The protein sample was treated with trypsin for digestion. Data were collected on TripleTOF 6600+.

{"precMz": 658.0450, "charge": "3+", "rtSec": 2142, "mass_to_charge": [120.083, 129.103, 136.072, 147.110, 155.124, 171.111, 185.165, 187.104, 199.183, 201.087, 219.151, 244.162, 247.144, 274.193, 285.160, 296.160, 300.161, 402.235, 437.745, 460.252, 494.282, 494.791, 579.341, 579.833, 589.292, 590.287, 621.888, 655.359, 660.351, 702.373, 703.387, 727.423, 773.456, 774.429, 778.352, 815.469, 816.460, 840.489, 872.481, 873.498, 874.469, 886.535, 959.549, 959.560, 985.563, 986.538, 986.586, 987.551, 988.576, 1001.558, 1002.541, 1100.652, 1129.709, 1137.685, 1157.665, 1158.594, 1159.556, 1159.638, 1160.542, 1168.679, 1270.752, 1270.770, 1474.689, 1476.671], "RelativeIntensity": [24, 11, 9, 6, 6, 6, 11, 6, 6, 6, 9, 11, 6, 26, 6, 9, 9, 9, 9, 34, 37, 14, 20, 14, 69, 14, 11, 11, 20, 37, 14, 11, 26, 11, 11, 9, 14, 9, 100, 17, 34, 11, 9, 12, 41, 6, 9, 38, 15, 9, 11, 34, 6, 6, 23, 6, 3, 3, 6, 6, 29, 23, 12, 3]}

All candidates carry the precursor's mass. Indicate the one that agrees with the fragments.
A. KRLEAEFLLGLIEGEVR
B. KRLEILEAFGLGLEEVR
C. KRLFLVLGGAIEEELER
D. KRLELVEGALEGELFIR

Option A: KRLEAEFLLGLIEGEVR. The number of matched b and y ions is 16 for A, 8 for B, 0 for C and 0 for D.

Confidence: 0.99
Peak annotations:
274.193 y2
460.252 y4
589.292 y5
702.373 y6
815.469 y7
872.481 y8
985.563 y9
727.423 b6
874.469 b7
437.745 b7^2
987.551 b8
494.282 b8^2
1100.652 b9
1157.665 b10
579.341 b10^2
1270.752 b11
959.560 a8
171.111 internal LG
201.087 internal EA
120.083 immonium F